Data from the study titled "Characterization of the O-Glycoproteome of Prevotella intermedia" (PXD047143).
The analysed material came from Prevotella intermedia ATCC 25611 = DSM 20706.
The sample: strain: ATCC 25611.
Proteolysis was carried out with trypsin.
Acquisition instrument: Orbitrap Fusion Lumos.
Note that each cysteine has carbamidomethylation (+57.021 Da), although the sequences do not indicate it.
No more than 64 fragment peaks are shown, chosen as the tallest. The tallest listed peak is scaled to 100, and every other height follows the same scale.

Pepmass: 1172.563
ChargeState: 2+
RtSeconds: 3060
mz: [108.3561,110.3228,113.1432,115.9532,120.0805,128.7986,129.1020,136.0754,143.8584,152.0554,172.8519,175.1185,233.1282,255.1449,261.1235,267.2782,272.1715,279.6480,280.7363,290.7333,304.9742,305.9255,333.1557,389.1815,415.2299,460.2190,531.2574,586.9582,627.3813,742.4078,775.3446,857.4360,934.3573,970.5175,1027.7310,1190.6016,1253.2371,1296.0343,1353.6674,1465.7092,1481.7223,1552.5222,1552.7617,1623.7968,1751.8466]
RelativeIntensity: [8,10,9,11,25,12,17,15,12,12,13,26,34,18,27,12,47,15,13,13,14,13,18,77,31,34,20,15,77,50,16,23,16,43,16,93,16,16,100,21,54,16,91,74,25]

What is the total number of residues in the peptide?
The peptide has 20 residues.

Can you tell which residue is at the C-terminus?
Arginine (R)

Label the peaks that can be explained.
175.12 is y1, 272.17 is y2, 415.23 is y3, 627.38 is y5, 742.41 is y6, 857.44 is y7, 970.52 is y8, 1190.60 is y10, 1353.67 is y11, 1481.72 is y12, 1552.76 is y13, 1623.80 is y14, 1751.85 is y15, 333.16 is b3, 255.14 is y2-NH3, 775.34 is b7-NH3, 233.13 is internal PY-CO, 261.12 is internal PY, 389.18 is internal PYQ, 460.22 is internal PYQA, 531.26 is internal PYQAA, 120.08 is immonium F, 136.08 is immonium Y

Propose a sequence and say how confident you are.
  FANPYQAAQYGYIDDVIE(me)PR, very likely, 90%

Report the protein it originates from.
Propionyl-CoA carboxylase beta chain (CTM62_01615, A0A2D3L4R1), residues 472 to 491; number of other genes with the same peptide: 6.

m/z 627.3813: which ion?
That's y5 at m/z 627.3813, in other words the last 5 residues (VIEPR), charge 1+.